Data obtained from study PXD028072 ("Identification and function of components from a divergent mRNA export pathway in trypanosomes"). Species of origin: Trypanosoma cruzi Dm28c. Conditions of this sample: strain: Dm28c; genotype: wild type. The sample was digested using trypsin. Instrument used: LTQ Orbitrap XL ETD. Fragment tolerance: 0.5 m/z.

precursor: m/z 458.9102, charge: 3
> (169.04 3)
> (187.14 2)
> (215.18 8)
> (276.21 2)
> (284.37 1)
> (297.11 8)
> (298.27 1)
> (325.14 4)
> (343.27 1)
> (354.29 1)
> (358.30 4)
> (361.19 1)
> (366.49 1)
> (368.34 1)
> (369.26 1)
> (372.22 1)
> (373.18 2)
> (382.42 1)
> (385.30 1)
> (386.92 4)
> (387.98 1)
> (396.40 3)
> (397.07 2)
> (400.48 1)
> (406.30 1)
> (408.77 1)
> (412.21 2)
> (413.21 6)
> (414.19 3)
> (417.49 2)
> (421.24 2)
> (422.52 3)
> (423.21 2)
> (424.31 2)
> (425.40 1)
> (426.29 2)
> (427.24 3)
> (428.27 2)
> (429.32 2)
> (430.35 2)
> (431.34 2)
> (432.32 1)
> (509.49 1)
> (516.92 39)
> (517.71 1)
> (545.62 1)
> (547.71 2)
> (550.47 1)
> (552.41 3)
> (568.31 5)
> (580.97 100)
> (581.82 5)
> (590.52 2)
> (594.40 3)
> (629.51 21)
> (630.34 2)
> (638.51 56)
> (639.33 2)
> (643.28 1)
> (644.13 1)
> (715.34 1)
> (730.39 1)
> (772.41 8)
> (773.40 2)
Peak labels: a2 187.14 | b2 215.18 | b4-H2O 325.14 | y7^2 358.30 | y8^2 386.92 | y4-NH3 423.21 | y10^2 516.92 | y11^2 552.41 | y6 568.31 | y12^2 580.97 | y13-H2O^2 629.51 | y13^2 638.51 | y8 772.41 | y8 M+1 773.40
Rank 1: VDGAFIGFGAGVHK
Confidence in the match: very high
PTMs: none; Chemical formula: C64H95N17O17; Monoisotopic mass: 1373.7092 Da; Precursor mass error: -0.3 ppm; Intensity explained: 72%; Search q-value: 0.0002; Protein's organism: Trypanosoma cruzi; Observed mass: 1373.709 Da